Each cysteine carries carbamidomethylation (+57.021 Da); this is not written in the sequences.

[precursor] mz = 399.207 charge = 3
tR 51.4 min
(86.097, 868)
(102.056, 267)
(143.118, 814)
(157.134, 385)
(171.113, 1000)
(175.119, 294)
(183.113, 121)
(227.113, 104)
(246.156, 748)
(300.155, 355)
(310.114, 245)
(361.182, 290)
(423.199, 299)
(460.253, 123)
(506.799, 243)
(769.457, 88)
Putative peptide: GHDILAEVDAR (prob. 0.99)
PTMs: none
Molecular formula: C50H82N16O18
Calculated mass: 1194.5993 Da
What each peak is: 175.119 is y1, 246.156 is y2, 361.182 is y3, 460.253 is y4, 310.114 is b3, 423.199 is b4, 300.155 is internal-AEV, 86.097 is Imm-L/I, 102.056 is Imm-E

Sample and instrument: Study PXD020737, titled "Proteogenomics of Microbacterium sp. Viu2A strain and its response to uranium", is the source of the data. The analysed material came from Microbacterium sp. Experimental condition: strain: Viu2A. Enzyme: trypsin. The instrument in this experiment was Q Exactive HF.